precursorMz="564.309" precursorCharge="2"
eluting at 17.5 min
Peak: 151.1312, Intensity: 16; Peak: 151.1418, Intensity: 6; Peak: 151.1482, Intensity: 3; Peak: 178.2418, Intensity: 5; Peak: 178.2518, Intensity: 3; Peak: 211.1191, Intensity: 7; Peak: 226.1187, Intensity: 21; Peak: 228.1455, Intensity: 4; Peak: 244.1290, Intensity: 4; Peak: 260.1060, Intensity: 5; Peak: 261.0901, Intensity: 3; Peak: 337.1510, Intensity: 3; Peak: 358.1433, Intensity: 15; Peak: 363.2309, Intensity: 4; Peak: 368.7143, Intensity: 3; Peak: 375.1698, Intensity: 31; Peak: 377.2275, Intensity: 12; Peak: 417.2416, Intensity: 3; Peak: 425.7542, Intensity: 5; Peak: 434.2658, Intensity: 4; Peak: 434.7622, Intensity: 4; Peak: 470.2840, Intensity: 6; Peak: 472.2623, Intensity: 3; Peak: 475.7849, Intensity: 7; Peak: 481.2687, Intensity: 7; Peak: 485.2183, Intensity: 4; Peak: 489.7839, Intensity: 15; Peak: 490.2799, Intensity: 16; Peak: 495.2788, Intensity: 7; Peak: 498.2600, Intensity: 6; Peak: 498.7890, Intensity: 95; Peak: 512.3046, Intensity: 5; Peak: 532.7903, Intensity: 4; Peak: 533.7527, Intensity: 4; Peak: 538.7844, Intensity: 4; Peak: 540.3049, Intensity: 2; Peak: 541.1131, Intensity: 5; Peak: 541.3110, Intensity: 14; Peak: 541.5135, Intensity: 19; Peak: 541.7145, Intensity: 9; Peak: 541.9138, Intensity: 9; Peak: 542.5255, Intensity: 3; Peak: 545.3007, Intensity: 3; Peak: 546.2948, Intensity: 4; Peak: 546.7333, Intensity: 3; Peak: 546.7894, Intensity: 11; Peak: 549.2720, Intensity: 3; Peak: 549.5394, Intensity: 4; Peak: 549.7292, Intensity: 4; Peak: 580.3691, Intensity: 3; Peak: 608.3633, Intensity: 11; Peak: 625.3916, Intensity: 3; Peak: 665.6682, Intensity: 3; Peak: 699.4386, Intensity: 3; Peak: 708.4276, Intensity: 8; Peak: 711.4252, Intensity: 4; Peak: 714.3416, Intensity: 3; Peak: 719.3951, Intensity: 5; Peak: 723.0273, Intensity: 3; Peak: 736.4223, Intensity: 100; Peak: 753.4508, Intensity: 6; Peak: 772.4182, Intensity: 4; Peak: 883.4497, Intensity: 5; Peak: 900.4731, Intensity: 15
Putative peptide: ARQRIQPQM (secure)
Mods: none | Chemical formula: C46H82N18O13S | Cleavages seen: 7 of 8 | Protein match: Ketosamine-3-kinase (FN3KRP, Q9HA64) | Position in protein: 169-177 | Species: Homo sapiens | Precursor neutral mass: 1126.603 Da
Fragment annotation: y3 = 375.17; y6 = 772.42; y7 = 900.47; b2 = 228.15; b4 = 512.30; b5 = 625.39; b6 = 753.45; b6^2+ = 377.23; b7^2+ = 425.75; b8^2+ = 489.78; y2-H2O = 260.11; y2-NH3 = 261.09; y3-NH3 = 358.14; y4-H2O = 485.22; y7-NH3 = 883.45; b2-NH3 = 211.12; b4-NH3 = 495.28; b5-NH3 = 608.36; b6-NH3 = 736.42; b6-NH3^2+ = 368.71; b7-NH3^2+ = 417.24; b8-NH3^2+ = 481.27; internal QP = 226.12

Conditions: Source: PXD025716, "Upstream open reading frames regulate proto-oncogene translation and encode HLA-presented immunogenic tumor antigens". Derived from Homo sapiens. Sample details: material: CD34-enriched hematopoietic progenitor cells from mobilized blood; clinical group: benign (no hematological malignancy); extract: HLA class I peptides (W6/32 immunoaffinity); method: nano-LC-MS/MS, Orbitrap Fusion Lumos, CID, positive. The peptides were analyzed without enzymatic digestion. Precursor fragmentation: CID.